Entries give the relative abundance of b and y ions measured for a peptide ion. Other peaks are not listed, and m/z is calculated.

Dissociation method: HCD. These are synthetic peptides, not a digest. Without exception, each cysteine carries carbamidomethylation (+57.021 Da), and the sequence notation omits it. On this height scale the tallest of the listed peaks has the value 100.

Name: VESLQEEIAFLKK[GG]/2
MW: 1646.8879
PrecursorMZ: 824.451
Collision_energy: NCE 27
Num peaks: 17
229.118 35 b2
261.156 49 y1
316.150 48 b3
389.251 77 y2
502.335 41 y3
557.293 13 b5
649.403 64 y4
686.336 22 b6
710.396 24 y11^2
720.440 100 y5
833.524 39 y6
962.567 45 y7
999.499 20 b9
1091.609 79 y8
1219.668 43 y9
1332.752 15 y10
1419.784 25 y11

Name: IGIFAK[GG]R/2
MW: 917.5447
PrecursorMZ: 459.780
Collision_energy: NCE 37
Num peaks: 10
171.113 15 b2
175.119 25 y1
284.197 2 b3
318.185 5 y4^2
417.257 9 y2
431.265 2 b4
488.294 41 y3
635.362 100 y4
748.446 21 y5
805.468 86 y6

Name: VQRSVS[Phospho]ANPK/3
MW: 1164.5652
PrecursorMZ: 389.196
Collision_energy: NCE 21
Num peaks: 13
147.113 2 y1
228.134 7 b2
236.137 4 b4^2
244.166 21 y2
285.672 4 b5^2
358.208 3 y3
429.246 7 y4
469.726 50 y8^2
471.267 7 b4
533.756 100 y9^2
570.336 4 b5
596.244 11 y5
922.414 2 b8

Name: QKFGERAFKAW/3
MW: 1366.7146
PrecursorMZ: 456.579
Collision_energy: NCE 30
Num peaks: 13
205.097 67 y1
276.134 28 y2
389.722 9 y6^2
404.229 5 y3
454.243 32 y7^2
482.754 56 y8^2
551.298 5 y4
556.288 100 y9^2
582.320 25 b10^2
620.335 11 y10^2
778.436 4 y6
907.478 11 y7
964.500 7 y8

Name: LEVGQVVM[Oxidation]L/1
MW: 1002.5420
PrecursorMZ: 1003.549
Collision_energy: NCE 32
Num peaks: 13
243.134 73 b2
279.137 85 y2
342.202 67 b3
378.206 65 y3
399.224 19 b4
477.274 12 y4
527.282 87 b5
605.333 6 y5
626.351 100 b6
662.354 6 y6
725.419 27 b7
761.423 11 y7
872.455 9 b8

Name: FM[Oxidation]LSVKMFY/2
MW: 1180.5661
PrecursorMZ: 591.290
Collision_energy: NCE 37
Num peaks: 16
182.081 58 y1
295.111 100 b2
329.150 44 y2
408.195 21 b3
427.219 3 b7^2
460.190 4 y3
495.227 10 b4
588.285 45 y4
594.296 9 b5
687.353 13 y5
722.391 3 b6
774.385 18 y6
853.431 14 b7
887.470 13 y7
1000.499 2 b8
1034.505 4 y8

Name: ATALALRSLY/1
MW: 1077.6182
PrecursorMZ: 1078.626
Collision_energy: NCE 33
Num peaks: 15
173.092 5 b2
182.081 5 y1
244.129 24 b3
357.213 72 b4
382.197 6 y3
428.250 89 b5
538.298 26 y4
541.334 35 b6
651.382 20 y5
697.436 100 b7
722.420 17 y6
784.468 50 b8
835.504 7 y7
897.552 49 b9
906.541 13 y8